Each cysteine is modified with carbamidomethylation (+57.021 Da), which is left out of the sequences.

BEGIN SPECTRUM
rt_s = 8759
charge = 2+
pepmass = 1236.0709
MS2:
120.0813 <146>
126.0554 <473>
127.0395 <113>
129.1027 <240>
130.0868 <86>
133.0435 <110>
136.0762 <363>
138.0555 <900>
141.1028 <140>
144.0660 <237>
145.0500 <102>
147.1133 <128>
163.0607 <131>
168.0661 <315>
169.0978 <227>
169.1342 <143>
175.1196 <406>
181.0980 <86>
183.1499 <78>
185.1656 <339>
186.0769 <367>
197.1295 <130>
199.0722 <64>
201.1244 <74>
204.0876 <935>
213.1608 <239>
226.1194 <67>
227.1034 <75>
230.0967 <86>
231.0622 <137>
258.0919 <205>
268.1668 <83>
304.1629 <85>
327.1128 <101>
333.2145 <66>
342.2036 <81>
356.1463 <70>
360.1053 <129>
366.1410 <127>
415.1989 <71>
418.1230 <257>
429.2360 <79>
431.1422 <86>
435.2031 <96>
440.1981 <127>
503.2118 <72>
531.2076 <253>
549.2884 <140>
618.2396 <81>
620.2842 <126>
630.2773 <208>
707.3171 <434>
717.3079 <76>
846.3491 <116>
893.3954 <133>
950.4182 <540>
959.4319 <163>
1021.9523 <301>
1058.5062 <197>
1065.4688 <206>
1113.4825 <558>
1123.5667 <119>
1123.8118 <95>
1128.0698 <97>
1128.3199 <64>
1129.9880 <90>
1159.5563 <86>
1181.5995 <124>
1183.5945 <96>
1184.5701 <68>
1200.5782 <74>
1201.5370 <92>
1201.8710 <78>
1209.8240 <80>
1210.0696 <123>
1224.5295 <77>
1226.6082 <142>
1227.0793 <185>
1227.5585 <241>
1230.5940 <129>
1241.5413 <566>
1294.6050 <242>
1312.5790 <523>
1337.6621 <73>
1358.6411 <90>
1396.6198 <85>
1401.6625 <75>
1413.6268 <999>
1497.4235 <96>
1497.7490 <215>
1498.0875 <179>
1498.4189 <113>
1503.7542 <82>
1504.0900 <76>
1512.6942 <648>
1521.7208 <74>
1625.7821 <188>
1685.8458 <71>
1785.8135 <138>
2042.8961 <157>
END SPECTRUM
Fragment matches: y1 +R = 175.12, y2 +E = 304.16, y3 +M = 435.20, y5 +AN = 620.28, y6 +S = 707.32, y7 +W = 893.40, y8 +G = 950.42, y9 +Y = 1113.48, y10 +Q = 1241.54, y11 +A = 1312.58, y12 +T = 1413.63, y13 +V = 1512.69, y14 +I = 1625.78, y15 +C = 1785.81, y17 +PC = 2042.90, y17++ = 1021.95, y18++ +S = 1065.47, y19++ +E = 1129.99, b2 +LV = 213.16, b3 +E = 342.20, b4 +S = 429.24, b7 +PCC = 846.35, b8 +I = 959.43, b9 +V = 1058.51, b10 +T = 1159.56, b11 +A = 1230.59, b12 +Q = 1358.64, b13 +Y = 1521.72, a2 = 185.17, prec-NH3++ = 1227.56, internal VT = 201.12, internal PC-CO = 230.10, internal PC = 258.09, internal PCC = 418.12, internal PCCI = 531.21, internal PCCIV = 630.28, Imm-C(cam) = 133.04, Imm-Y = 136.08
Proposed peptide: LVESPCCIVTAQYGWSANMER
Certainty: high, 99%
Elemental formula: C105H163N29O34S3; Monoisotopic mass: 2470.1079 Da; Mass error: +7.8 ppm; Matched intensity: 51%; Bonds covered: 17 of 20; Neutral mass: 2470.127 Da; Residues whose order the peaks leave open: L1-V2, P5-C6, A17-N18

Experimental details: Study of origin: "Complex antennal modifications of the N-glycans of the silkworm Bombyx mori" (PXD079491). Taxonomy: Bombyx mori. Sample conditions: extract: HILIC glycopeptide enrichment, trypsin in-solution digest. Enzymatic digestion was performed using trypsin. Instrument: Q Exactive HF, HCD.